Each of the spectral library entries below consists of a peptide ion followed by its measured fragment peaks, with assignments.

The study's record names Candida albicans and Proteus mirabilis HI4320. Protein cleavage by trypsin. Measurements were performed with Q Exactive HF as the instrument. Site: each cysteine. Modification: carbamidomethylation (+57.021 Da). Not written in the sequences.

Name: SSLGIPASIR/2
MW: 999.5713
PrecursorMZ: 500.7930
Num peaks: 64
120.080 2
129.066 5
129.103 3
129.765 2
132.102 6
141.102 4 PA-CO internal
141.789 2
143.081 13
143.117 8 LG-CO internal
147.076 7 a2
147.113 2
157.061 3 b2-H2O
157.133 3
158.092 3 y1-NH3
169.097 7 PA internal
171.113 7 LG internal
173.128 10 SL-CO internal
175.071 8 b2
175.119 17 y1
185.129 3
199.180 31
199.199 2
201.123 9 SL internal
203.139 6
215.139 4
216.811 4
225.123 3
227.175 24
238.117 3 PAS-H2O internal
240.133 5 SLG-H2O internal
242.148 3
243.133 4
254.149 2
256.129 12 PAS internal
256.161 3
256.201 2
258.145 5 SLG internal
270.143 13 b3-H2O
271.175 3 y2-NH3
272.165 2 y5 2+
274.176 2
282.145 3
288.156 3 b3
288.202 2 y2
298.212 14
299.171 3
300.154 3
302.835 3
309.154 5
317.179 2 a4
327.163 8 b4-H2O
338.206 2
341.217 4
345.175 14 b4
351.202 4
358.209 3 y3-NH3
375.234 3 y3
446.272 5 y4
525.317 3 y5-H2O
526.301 11 y5-NH3
543.324 100 y5
656.408 6 y6
713.428 29 y7
826.512 6 y8
Confidence: high

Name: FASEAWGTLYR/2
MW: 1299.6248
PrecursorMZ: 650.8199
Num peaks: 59
120.081 100 F immonium
126.055 5
129.066 8
129.103 27
130.087 15
136.076 14 Y immonium
136.088 5
140.647 4
147.113 18
150.698 4
152.057 5
157.134 7
158.093 8 y1-NH3
159.092 11 W immonium
160.522 5
166.061 7
169.096 5
169.134 11
171.077 5
173.129 17
175.119 37 y1
186.122 6
191.117 25 a2
198.088 6
199.073 6 SE-H2O internal
199.182 6
201.124 14
204.134 9
209.104 7
215.141 6 TL internal
216.098 7
217.082 7 SE internal
217.138 6
219.113 15 b2
223.157 7
227.176 7
234.124 7
243.136 8
245.130 5
251.151 13
257.140 6
272.134 9
285.136 6
306.148 6 b3
321.154 7 y2-NH3
356.173 11
378.195 5
388.228 29
390.198 13
451.269 5 y3
503.281 8
609.334 24 y5
616.369 6
684.352 14
729.449 5
795.417 20 y6
821.408 13
866.453 16 y7
1082.523 9 y9
Confidence: high